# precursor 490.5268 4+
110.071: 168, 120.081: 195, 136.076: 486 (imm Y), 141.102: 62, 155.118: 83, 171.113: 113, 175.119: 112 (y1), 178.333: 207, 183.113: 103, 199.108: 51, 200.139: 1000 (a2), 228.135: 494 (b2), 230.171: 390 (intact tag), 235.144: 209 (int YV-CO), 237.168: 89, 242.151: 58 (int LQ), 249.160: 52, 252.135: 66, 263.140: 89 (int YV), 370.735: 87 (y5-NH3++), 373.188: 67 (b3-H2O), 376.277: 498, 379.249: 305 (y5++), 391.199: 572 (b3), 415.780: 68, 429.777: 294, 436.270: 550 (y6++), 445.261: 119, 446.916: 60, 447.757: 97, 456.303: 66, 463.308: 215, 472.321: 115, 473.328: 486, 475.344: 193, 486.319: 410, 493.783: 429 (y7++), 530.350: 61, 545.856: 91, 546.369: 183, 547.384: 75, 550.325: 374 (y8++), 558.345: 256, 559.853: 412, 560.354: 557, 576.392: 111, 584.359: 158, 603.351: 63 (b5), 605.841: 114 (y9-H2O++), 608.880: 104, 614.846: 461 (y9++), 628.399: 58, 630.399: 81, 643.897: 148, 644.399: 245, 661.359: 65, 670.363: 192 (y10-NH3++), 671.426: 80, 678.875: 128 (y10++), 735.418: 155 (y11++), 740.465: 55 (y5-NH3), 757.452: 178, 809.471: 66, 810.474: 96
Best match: NIYVLQELDNPGAK(tmt)R
Estimated confidence: secure
PTMs: a TMT 6/10/11-plex tag on K14; Precursor mass error: -0.4 ppm; Matched intensity: 48%; Backbone bonds with an ion: 10 of 14; Species: Homo sapiens; Precursor neutral mass: 1958.078 Da

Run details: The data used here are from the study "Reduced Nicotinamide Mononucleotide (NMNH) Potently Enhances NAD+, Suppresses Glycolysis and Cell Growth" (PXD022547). The sample under study is from Homo sapiens. Experimental condition: material: cultured cells. Enzyme: trypsin. How were the spectra acquired? On Orbitrap Fusion Lumos, using HCD.